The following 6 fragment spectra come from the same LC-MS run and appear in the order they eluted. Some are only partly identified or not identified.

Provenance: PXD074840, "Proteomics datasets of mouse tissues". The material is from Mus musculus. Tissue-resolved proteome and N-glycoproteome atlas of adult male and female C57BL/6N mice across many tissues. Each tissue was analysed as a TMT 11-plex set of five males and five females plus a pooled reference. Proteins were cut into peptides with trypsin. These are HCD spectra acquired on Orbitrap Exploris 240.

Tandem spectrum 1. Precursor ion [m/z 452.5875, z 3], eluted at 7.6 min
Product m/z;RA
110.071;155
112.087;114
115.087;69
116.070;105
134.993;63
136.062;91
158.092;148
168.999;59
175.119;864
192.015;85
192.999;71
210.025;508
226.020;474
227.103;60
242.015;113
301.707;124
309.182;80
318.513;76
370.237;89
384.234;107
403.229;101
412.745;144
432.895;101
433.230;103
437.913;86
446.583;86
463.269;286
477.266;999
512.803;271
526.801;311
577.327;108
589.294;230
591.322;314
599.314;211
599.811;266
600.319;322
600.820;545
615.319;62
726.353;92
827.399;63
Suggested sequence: unassigned
Measured neutral mass: 1354.741 Da

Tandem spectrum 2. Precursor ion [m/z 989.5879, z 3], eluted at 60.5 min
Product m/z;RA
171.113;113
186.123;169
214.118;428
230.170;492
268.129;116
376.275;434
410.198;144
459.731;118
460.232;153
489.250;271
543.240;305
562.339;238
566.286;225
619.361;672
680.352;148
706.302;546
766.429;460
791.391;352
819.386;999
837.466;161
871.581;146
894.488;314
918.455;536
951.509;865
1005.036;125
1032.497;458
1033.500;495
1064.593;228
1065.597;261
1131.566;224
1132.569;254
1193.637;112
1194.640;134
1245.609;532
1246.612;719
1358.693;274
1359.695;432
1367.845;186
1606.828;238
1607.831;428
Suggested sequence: TAAC(cam)LAAGNTVVIK(tmt)PAQVTPLTALK(tmt)
P(correct): 0.60
Measured neutral mass: 2965.742 Da
Fragment annotation: {"cleaved tag": 230.170, "y1": 376.275, "y6": 871.581, "y11": 1367.845}

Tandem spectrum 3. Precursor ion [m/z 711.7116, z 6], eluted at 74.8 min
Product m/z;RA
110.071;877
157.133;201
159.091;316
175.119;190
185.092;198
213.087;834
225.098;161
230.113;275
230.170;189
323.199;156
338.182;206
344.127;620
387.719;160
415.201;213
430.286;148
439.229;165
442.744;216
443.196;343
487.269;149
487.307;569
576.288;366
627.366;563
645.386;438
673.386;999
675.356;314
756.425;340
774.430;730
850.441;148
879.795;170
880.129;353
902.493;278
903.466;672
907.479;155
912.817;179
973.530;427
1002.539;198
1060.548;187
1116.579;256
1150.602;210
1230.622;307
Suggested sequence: (tmt)-ISGWTQALPDMVVSHLFGK(tmt)EEIHNNVEVVHTYR as its M+1 isotope
P(correct): 0.98
Bond coverage: 19 of 32
Measured neutral mass: 4264.226 Da (M+1 peak)
Fragment annotation: {"immonium H": 110.071, "immonium W": 159.091, "y1": 175.119, "internal PD-CO": 185.092, "internal PD": 213.087, "internal SH": 225.098, "internal TQ": 230.113, "cleaved tag": 230.170, "y2": 338.182, "internal PDM": 344.127, "y6 2+": 387.719, "b2": 430.286, "y3": 439.229, "internal PDMV": 443.196, "b3": 487.307, "y4": 576.288, "b4": 673.386, "y5": 675.356, "b5-H2O": 756.425, "b5": 774.430, "y20 3+": 879.795, "y20 3+ iso1": 880.129, "b6": 902.493, "y7": 903.466, "y21 3+": 912.817, "b7": 973.530, "y8": 1002.539, "y9": 1116.579, "y17 2+": 1150.602, "y10": 1230.622}

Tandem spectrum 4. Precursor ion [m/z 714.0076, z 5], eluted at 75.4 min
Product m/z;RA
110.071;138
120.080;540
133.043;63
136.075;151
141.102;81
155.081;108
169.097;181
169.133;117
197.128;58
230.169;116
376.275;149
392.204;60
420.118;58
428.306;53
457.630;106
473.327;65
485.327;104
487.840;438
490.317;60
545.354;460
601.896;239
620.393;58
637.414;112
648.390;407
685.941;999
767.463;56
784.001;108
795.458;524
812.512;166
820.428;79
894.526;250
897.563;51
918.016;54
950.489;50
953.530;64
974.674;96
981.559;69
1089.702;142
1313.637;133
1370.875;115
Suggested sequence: (tmt)-VVGYFVSGC(cam)DPTIM(ox)GIGPVPAIN(deam)GALK(tmt)K(tmt) as its M+1 isotope
P(correct): 0.90
Bond coverage: 16 of 27
Measured neutral mass: 3565.002 Da (M+1 peak)
Fragment annotation: {"immonium F": 120.080, "immonium C(cam)": 133.043, "immonium Y": 136.075, "internal PA-CO": 141.102, "internal GP": 155.081, "internal PA": 169.097, "internal PV-CO": 169.133, "internal PV": 197.128, "cleaved tag": 230.169, "y1": 376.275, "internal SGC(cam)D": 420.118, "b2": 428.306, "y9 3+": 457.630, "b3": 485.327, "y5 2+": 487.840, "y6 2+": 545.354, "y7 2+": 601.896, "a4": 620.393, "y8 2+": 637.414, "b4": 648.390, "y9 2+": 685.941, "a5": 767.463, "y11 2+": 784.001, "b5": 795.458, "y12 2+": 812.512, "b6": 894.526, "y14 2+": 897.563, "y5": 974.674, "b7": 981.559, "y6": 1089.702, "b10": 1313.637, "y9": 1370.875}

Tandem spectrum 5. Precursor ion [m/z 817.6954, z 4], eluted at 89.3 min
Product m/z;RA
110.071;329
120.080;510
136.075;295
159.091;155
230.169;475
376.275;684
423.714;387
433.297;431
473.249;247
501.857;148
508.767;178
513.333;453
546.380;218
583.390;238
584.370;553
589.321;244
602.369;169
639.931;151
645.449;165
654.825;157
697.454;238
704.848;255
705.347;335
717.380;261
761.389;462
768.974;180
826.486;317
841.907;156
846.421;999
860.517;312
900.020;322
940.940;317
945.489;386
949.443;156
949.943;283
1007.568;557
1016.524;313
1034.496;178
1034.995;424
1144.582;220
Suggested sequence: (tmt)-RVPAMM(ox)DGGFTLC(cam)ESVAILLYLAHK(tmt) as its M+1 isotope
P(correct): 0.45
Competing matches: (tmt)-RVPAM(ox)MDGGFTLC(cam)ESVAILLYLAHK(tmt) as its M+1 isotope, probability 0.45
Measured neutral mass: 3266.752 Da (M+1 peak)
Fragment annotation for the first candidate: {"immonium H": 110.071, "immonium F": 120.080, "immonium Y": 136.075, "cleaved tag": 230.169, "y1": 376.275, "y2": 513.333, "y3": 584.370, "y4": 697.454, "b11 2+": 704.848, "b11 2+ iso1": 705.347, "b12 2+": 761.389, "y5": 860.517, "b15 2+": 949.443, "b15 2+ iso1": 949.943, "b17 2+": 1034.496, "b17 2+ iso1": 1034.995}

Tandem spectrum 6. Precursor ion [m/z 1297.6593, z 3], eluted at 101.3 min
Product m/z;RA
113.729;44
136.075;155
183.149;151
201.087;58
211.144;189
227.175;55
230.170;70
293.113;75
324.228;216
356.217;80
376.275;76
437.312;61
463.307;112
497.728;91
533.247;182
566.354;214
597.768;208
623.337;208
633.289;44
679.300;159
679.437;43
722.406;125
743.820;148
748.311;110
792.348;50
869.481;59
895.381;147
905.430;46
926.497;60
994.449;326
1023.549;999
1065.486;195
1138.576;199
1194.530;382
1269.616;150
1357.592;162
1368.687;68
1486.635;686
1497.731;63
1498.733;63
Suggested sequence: (tmt)-QC(cam)DDFVAEYEP(ox)LLLEILVEVMDPGFVC(cam)SK(tmt) as its M+1 isotope
P(correct): 0.50
Competing matches: (tmt)-QC(cam)DDFVAEYEPLLLEILVEVM(ox)DPGFVC(cam)SK(tmt) as its M+1 isotope, probability 0.40
Measured neutral mass: 3889.956 Da (M+1 peak)
Fragment annotation for the first candidate: {"immonium Y": 136.075, "internal AE": 201.087, "internal LL": 227.175, "cleaved tag": 230.170, "internal EY": 293.113, "internal LLE": 356.217, "y1": 376.275, "y2": 463.307, "y3": 623.337, "b3": 633.289, "y4": 722.406, "b4": 748.311, "y5": 869.481, "b5": 895.381, "y6": 926.497, "b6": 994.449, "y7": 1023.549, "b7": 1065.486, "y8": 1138.576, "b8": 1194.530, "y9": 1269.616, "b9": 1357.592, "y10": 1368.687, "b10": 1486.635, "y11": 1497.731, "y11 iso1": 1498.733}